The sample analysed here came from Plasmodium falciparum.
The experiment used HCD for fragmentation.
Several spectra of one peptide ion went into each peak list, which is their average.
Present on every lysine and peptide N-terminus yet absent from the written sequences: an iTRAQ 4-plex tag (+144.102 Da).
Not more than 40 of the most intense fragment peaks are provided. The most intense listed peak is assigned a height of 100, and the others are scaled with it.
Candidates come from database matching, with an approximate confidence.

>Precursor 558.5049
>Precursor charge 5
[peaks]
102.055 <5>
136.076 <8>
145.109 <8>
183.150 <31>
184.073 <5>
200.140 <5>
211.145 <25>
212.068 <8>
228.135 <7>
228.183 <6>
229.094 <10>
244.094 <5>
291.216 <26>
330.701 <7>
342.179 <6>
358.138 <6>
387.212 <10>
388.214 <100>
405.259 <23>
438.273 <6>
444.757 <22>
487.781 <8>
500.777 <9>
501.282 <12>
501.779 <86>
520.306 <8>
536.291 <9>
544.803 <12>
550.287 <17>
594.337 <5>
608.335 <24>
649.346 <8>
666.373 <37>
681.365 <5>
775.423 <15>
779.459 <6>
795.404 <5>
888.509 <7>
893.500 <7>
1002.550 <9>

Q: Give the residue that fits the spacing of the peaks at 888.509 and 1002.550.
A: A residue mass of 114.043, that of asparagine (N), matches the observed gap of 114.041.

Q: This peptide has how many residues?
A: Length: 20 residues.

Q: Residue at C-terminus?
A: K, that is, lysine.

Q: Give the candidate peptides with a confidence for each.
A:
1. KNEDINNVPIINNENIFNNK: high, 99%

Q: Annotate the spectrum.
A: 291.216 y1 | 405.259 y2 | 666.373 y4 | 779.459 y5 | 893.500 y6 | 330.701 b3++ | 775.423 b4 | 388.214 b4++ | 888.509 b5 | 444.757 b5++ | 1002.550 b6 | 501.779 b6++ | 608.335 b8++ | 649.346 y4-NH3 | 550.287 b7-NH3++ | 183.150 internal-PI-CO | 200.140 internal-IN-CO | 211.145 internal-PI | 228.135 internal-IN | 229.094 internal-NN | 244.094 internal-NE | 342.179 internal-INN | 358.138 internal-NNE | 438.273 internal-PIIN | 681.365 internal-PIINNE | 102.055 Imm-E | 145.109 intact tag

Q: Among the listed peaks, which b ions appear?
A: b3, b4, b5, b6 and b8.

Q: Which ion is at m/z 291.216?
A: The signal at m/z 291.216 is annotated y1: the last residue (K), charge 1+.

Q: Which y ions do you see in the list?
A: y1, y2, y4, y5 and y6.